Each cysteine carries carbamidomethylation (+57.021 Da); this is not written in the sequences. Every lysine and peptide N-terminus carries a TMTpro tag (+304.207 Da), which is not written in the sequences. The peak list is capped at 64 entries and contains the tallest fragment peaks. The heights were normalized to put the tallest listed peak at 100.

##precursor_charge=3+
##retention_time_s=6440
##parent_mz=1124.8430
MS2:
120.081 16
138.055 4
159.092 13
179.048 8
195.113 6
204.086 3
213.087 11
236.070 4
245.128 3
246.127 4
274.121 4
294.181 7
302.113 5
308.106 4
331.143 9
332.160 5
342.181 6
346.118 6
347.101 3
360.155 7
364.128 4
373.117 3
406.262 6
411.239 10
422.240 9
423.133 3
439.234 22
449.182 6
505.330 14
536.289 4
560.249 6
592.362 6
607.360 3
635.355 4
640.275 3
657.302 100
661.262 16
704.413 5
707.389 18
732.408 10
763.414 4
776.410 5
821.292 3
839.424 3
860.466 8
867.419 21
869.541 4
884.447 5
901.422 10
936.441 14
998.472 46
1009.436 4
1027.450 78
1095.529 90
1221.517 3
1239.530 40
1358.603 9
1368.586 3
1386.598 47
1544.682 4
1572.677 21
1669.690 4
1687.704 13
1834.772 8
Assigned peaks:
- 179.048: y1 +C
- 236.070: y2 +G
- 364.128: y3 +Q
- 560.249: y5 +PV
- 657.302: y6 +P
- 901.422: y8 +PF
- 998.472: y9 +P
- 1095.529: y10 +P
- 406.262: b1 +T
- 505.330: b2 +V
- 592.362: b3 +S
- 707.389: b4 +D
- 867.419: b5 +C
- 1027.450: b6 +C
- 1239.530: b8 +PD
- 1386.598: b9 +F
- 1572.677: b10 +W
- 1687.704: b11 +D
- 1834.772: b12 +F
- 346.118: y3-H2O
- 347.101: y3-NH3
- 640.275: y6-NH3
- 1009.436: b6-H2O
- 1221.517: b8-H2O
- 1368.586: b9-H2O
- 1669.690: b11-H2O
- 839.424: a5
- 1358.603: a9
- 1544.682: a10
- 195.113: internal PP
- 213.087: internal PD
- 245.128: internal PF
- 246.127: internal CL-CO
- 274.121: internal CL
- 294.181: internal PPV
- 302.113: internal WD
- 308.106: internal FC
- 331.143: internal CLG
- 342.181: internal PPF
- 360.155: internal PDF
- 373.117: internal CPD
- 422.240: internal PPVQ
- 423.133: internal DFC
- 439.234: internal PPPF
- 449.182: internal DFW
- 536.289: internal PPPFP
- 635.355: internal PPFPPV
- 661.262: internal PDFWD
- 120.081: imm(F)
- 159.092: imm(W)
Top candidate: TVSDCCPDFWDFCLGIPPPFPPVQGC
Conf.: very high
Modified residues: only the fixed ones
Calculated monoisotopic mass: 3371.5084 Da
Precursor error: -0.4 ppm
Matched intensity: 90%
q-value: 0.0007
Protein match: Tubulointerstitial nephritis antigen-like (Tinagl1, Q9EQT5)
Position in protein: 79-104
Organism: Rattus norvegicus
Order taken from the database: P7-D8, C13-I16, P19-F20, P22-V23

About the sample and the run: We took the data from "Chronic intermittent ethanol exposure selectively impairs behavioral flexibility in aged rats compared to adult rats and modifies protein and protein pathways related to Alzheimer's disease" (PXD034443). Taxon: Rattus norvegicus. Recorded for this sample: material: hippocampus; time: aged (70 weeks old at start); tmt mix: ethanol gavage and water gavage rats; fraction: 17. Cleavage enzyme: trypsin. The instrument used was Q Exactive HF.